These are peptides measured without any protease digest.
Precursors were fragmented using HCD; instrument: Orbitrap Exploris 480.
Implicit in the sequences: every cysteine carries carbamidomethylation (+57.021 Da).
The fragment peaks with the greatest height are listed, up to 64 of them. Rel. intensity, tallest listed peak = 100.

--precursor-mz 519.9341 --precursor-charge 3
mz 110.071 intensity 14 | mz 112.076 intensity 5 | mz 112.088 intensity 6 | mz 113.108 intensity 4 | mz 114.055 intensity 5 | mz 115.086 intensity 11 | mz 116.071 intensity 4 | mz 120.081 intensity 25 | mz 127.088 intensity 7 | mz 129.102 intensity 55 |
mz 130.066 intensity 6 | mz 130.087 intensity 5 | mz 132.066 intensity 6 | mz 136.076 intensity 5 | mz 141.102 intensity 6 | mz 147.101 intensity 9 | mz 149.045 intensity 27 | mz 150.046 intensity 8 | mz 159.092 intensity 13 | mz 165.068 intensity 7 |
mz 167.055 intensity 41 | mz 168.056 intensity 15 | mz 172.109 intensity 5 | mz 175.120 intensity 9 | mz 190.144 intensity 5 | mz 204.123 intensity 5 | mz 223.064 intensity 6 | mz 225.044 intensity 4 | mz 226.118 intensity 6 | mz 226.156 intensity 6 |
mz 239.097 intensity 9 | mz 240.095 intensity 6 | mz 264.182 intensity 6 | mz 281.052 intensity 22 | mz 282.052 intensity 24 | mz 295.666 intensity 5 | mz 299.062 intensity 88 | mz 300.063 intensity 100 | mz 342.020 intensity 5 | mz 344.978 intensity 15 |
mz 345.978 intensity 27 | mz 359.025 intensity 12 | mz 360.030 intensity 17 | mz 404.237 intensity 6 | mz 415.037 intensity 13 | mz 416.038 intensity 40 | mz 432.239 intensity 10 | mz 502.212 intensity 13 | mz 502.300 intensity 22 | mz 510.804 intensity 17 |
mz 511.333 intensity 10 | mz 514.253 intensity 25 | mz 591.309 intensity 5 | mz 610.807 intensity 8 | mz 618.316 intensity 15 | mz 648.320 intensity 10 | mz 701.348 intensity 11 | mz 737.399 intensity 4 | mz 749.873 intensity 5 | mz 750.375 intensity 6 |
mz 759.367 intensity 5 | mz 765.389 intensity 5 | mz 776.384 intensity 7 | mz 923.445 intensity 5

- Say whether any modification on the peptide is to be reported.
  None.

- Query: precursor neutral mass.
  The m/z less the proton mass (1.00728), all multiplied by 3, is 1556.780 Da.

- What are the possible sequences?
  RQFWFQGNRYR
Probability: 0.99

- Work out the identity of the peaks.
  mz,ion
175.120,y1
701.348,y10^2
432.239,b3
618.316,b4
765.389,b5
610.807,b9^2
591.309,y4-NH3
648.320,y5-NH3
776.384,y6-NH3
923.445,y7-NH3
404.237,a3
514.253,precursor-NH3^3
112.088,imm(R-NH3)
120.081,imm(F)
136.076,imm(Y)
159.092,imm(W)

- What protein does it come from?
  Alpha-ketoglutarate-dependent dioxygenase FTO (FTO, Q9C0B1), residues 380 to 390.